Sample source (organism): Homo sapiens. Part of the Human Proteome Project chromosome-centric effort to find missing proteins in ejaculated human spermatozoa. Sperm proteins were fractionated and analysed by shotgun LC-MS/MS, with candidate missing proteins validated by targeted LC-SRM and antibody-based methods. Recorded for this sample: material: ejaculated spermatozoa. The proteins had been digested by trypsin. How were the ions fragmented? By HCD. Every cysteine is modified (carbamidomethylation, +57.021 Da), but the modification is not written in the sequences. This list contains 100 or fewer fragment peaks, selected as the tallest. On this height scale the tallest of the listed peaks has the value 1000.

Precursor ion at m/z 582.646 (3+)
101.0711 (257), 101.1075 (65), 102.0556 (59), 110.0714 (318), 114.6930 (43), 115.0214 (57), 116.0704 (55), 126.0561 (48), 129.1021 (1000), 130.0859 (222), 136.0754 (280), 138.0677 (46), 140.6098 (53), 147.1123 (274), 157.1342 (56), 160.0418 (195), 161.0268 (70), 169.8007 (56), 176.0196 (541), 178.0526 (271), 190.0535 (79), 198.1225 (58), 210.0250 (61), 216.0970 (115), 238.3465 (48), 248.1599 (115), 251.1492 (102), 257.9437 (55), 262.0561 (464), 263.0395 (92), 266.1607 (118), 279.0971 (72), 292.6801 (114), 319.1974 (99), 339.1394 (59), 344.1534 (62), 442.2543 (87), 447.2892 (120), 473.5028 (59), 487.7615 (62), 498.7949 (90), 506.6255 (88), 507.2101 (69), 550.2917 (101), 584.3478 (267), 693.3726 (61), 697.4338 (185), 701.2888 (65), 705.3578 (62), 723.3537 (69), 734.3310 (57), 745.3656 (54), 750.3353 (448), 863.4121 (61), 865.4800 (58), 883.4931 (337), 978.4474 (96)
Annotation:
| m/z | ion |
|---|---|
| 147.1123 | y1 |
| 248.1599 | y2 |
| 319.1974 | y3 |
| 447.2892 | y4 |
| 584.3478 | y5 |
| 292.6801 | y5 2+ |
| 697.4338 | y6 |
| 883.4931 | y8 |
| 442.2543 | y8 2+ |
| 498.7949 | y9 2+ |
| 750.3353 | b6 |
| 863.4121 | b7 |
| 978.4474 | b8 |
| 129.1021 | y1-H2O |
| 130.0859 | y1-NH3 |
| 116.0704 | y2-NH3 2+ |
| 865.4800 | y8-H2O |
| 198.1225 | b2-H2O |
| 705.3578 | b12-H2O 2+ |
| 101.1075 | a1 |
| 216.0970 | int(SQ) |
| 251.1492 | int(LH) |
| 266.1607 | int(HK) |
| 279.0971 | int(YD) |
| 344.1534 | int(SQQ) |
| 507.2101 | int(YDLN[+0.9840]) |
| 101.0711 | imm Q |
| 110.0714 | imm H |
| 136.0754 | imm Y |
Sequence: KSQQYDLN[+0.9840]ALHKATK
Assignment confidence: 99%
Elemental formula: C76H124N22O25 | Calculated monoisotopic mass: 1744.9108 Da | Explained intensity: 64% | Source protein: Semenogelin-2 (SEMG2, Q02383) | Observed mass: 1744.916 Da | Residues the ladder does not order: K1-D6